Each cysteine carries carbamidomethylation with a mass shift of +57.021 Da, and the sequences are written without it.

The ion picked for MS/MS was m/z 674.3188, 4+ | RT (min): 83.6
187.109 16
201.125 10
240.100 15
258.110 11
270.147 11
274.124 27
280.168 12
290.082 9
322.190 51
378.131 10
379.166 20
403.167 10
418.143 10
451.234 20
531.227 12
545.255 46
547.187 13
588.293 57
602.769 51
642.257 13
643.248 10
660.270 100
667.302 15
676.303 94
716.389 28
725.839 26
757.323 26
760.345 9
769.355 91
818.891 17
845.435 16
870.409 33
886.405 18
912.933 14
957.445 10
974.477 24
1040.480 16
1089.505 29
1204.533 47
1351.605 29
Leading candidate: LCEQEPLSTVSVFN[+0.9840]DEEKHEFR
Conf.: 99%
Also possible: none
PTMs: deamidation on N14 | Theoretical neutral mass: 2693.2279 Da | Precursor error: +6.7 ppm | Share of listed intensity explained: 94% | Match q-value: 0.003 | Measured neutral mass: 2693.246 Da
What each peak is:
187.109 16 int(VS)
201.125 10 int(LS)
240.100 15 int(EQ-18)
258.110 11 int(EQ)
270.147 11 unassigned
274.124 27 b_2
280.168 12 unassigned
290.082 9 int(CE)
322.190 51 y_2
378.131 10 int(FN[+0.9840]D)
379.166 20 unassigned
403.167 10 b_3
418.143 10 int(CEQ)
451.234 20 y_3
531.227 12 b_4
545.255 46 y_8(2+)
547.187 13 int(CEQE)
588.293 57 y_4
602.769 51 y_9(2+)
642.257 13 b_5-18
643.248 10 b_5-17
660.270 100 b_5
667.302 15 y_10-18(2+)
676.303 94 y_10(2+)
716.389 28 y_5
725.839 26 y_11(2+)
757.323 26 b_6
760.345 9 y_12-18(2+)
769.355 91 y_12(2+)
818.891 17 y_13(2+)
845.435 16 y_6
870.409 33 b_7
886.405 18 unassigned
912.933 14 y_15(2+)
957.445 10 b_8
974.477 24 y_7
1040.480 16 b_9-18
1089.505 29 y_8
1204.533 47 y_9
1351.605 29 y_10

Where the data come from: The study covers Ixodes scapularis and Oryctolagus cuniculus. Digestion enzyme: trypsin. Data were collected on Q Exactive HF.